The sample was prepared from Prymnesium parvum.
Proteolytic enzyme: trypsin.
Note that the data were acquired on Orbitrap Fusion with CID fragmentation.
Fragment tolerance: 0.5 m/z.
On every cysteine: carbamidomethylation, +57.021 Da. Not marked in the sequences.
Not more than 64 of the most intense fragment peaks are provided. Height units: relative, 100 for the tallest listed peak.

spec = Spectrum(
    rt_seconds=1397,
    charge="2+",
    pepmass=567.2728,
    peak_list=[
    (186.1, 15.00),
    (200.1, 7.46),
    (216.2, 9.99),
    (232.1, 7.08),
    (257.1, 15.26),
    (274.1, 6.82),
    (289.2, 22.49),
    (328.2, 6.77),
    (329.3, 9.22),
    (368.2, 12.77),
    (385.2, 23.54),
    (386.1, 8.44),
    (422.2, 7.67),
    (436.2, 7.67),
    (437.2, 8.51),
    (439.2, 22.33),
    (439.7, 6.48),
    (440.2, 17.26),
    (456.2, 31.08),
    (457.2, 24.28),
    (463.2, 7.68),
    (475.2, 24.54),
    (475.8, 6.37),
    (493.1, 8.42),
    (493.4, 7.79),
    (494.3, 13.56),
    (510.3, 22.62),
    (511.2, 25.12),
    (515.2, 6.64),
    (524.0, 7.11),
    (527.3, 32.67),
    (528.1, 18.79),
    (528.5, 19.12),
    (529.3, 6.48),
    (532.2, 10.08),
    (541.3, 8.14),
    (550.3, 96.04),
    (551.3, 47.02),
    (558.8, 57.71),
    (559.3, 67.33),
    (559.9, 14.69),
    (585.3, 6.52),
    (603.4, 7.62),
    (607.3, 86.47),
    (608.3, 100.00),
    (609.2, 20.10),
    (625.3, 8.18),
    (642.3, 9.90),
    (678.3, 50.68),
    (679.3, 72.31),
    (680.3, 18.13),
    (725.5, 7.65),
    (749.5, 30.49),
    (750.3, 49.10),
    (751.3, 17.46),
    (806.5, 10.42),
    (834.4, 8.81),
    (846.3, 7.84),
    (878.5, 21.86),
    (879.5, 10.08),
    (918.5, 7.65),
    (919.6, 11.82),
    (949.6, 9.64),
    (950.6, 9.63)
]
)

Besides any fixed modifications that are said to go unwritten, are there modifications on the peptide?
No, nothing to report.

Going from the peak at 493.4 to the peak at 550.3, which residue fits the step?
The distance between the peaks is 56.9, which fits the residue mass of glycine (G), 57.0.

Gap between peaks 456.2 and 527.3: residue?
A residue mass of 71.0, that of alanine (A), matches the observed gap of 71.1.

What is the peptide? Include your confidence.
ANAQAAGGGFGGR - firm

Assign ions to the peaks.
232.1 = y2, 289.2 = y3, 436.2 = y4, 493.4 = y5, 550.3 = y6, 607.3 = y7, 678.3 = y8, 749.5 = y9, 186.1 = b2, 257.1 = b3, 385.2 = b4, 456.2 = b5, 527.3 = b6, 475.2 = y5-H2O, 368.2 = b4-NH3, 439.2 = b5-NH3, 510.3 = b6-NH3, 558.8 = precursor-H2O++, 386.1 = b4 M+1, 551.3 = y6 M+1

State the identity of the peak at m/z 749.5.
m/z 749.5 corresponds to y9, i.e. the last 9 residues (AAGGGFGGR), charge 1+.

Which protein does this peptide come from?
SAM domain-containing protein (AB1Y20_022936, A0AB34JF68), residues 418 to 430.